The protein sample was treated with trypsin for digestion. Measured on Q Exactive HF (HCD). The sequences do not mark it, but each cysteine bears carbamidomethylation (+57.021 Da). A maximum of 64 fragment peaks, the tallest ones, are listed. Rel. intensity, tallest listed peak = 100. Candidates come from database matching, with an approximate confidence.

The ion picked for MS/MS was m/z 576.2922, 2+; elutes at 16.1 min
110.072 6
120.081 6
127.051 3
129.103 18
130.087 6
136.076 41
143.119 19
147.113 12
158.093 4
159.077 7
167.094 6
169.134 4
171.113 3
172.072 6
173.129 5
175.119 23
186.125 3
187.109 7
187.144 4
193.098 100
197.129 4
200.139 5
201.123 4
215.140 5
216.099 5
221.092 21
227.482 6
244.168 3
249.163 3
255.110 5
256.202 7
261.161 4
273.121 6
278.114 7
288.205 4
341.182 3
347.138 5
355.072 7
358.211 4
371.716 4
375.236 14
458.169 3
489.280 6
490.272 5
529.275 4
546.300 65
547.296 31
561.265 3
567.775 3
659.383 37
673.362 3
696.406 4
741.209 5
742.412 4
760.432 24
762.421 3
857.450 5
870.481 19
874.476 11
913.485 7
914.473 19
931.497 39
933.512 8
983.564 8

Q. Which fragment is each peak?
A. 175.119 is y1 | 288.205 is y2 | 375.236 is y3 | 489.280 is y4 | 546.300 is y5 | 659.383 is y6 | 760.432 is y7 | 874.476 is y8 | 931.497 is y9 | 221.092 is b2 | 278.114 is b3 | 158.093 is y1-NH3 | 358.211 is y3-NH3 | 529.275 is y5-NH3 | 371.716 is y7-H2O++ | 857.450 is y8-NH3 | 913.485 is y9-H2O | 914.473 is y9-NH3 | 193.098 is a2 | 143.119 is internal LG-CO | 171.113 is internal LG | 172.072 is internal GN | 173.129 is internal SL-CO | 187.144 is internal TL-CO | 197.129 is internal TL-H2O | 201.123 is internal SL | 215.140 is internal TL | 216.099 is internal NT | 255.110 is internal GNT-H2O | 273.121 is internal GNT | 136.076 is Y immonium

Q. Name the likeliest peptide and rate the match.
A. GYGNTLGNSLR
Assignment confidence: near certain, 99%

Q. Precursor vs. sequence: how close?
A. Error in ppm: -2.8 (calculated m/z 576.2938).

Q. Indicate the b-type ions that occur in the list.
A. b2 and b3.

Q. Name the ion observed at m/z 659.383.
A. The ion y6 accounts for m/z 659.383: the last 6 residues (LGNSLR), charge 1+.

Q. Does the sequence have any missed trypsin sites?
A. No.